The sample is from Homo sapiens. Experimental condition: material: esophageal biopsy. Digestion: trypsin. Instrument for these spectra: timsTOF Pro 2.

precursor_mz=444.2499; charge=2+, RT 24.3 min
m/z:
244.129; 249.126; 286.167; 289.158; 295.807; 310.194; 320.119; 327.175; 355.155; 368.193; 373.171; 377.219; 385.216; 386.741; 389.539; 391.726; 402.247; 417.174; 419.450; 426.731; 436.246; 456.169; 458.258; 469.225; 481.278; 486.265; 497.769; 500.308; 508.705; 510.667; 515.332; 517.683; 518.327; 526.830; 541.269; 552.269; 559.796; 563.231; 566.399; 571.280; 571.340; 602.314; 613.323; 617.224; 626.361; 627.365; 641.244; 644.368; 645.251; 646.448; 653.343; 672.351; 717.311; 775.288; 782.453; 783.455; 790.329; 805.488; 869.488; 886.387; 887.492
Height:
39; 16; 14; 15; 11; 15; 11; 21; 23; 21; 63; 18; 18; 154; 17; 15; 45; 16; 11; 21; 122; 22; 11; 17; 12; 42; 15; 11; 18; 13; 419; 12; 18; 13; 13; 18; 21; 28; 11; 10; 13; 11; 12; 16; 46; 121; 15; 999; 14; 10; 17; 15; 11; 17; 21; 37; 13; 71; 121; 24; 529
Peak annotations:
  244.129 b2
  355.155 b3-H2O
  373.171 b3
  385.216 y3-NH3
  386.741 y6^2
  402.247 y3
  469.225 b4-NH3
  486.265 b4
  515.332 y4
  626.361 y5-H2O
  644.368 y5
  887.492 precursor
Likeliest peptide: DKELVQR [45%]; alternatively DKELINR [15%]
More than one sequence is compatible with the scan.